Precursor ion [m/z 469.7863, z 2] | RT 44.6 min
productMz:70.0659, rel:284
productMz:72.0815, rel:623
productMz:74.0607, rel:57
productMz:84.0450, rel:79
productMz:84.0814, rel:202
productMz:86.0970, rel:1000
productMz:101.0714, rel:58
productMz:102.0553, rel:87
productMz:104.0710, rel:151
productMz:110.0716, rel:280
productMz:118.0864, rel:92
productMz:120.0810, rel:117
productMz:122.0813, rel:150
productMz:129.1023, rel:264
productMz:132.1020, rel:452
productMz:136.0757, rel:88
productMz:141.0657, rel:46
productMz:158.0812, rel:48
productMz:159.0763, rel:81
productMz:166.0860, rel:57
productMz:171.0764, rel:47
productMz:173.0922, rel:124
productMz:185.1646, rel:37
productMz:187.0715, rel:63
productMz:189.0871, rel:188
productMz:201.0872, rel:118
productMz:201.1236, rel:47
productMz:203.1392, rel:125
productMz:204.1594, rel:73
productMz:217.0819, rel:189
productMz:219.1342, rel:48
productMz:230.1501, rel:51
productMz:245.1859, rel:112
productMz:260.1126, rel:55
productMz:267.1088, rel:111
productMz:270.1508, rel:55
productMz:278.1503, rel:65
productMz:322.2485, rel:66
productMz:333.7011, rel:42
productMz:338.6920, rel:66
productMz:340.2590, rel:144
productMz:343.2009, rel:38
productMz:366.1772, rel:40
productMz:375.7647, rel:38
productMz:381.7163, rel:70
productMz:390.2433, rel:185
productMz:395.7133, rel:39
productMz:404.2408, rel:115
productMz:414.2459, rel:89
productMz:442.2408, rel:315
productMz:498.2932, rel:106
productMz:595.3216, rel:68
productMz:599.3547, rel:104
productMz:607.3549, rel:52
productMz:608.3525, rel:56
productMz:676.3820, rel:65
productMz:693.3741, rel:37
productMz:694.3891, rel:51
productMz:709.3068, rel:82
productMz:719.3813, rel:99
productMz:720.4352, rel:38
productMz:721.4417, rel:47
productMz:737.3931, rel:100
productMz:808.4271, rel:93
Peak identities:
immonium L/I 86.0970
immonium V 72.0815
y1+ 132.1020
immonium H 110.0716
immonium K-NH3 84.0814
b7++ 404.2408
y2+ 245.1859
b2+ 267.1088
immonium E 102.0553
immonium E-H2O 84.0450
b5+ 595.3216
b6-H2O++ 338.6920
b6-H2O+ 676.3820
immonium T 74.0607
b6+ 694.3891
b3+ 366.1772
Proposed peptide: HEVTKVLL, 99%
Modifications: none; Mass error: -1.7 ppm; Matched intensity: 43%; Bonds covered: 5 of 7; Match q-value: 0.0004; Precursor neutral mass: 937.558 Da

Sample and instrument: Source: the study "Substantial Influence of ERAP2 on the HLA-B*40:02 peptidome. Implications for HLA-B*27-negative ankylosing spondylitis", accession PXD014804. Organism: Homo sapiens. Recorded for this sample: strain: HMy2.C1R transfected with HLA-B*40:02; material: B lymphoblastoid cells; extract: HLA class I-bound peptides (W6/32 immunoaffinity, acid elution). The spectra come from peptides that were not subjected to protease digestion. Note that the data were acquired on Q Exactive with HCD fragmentation.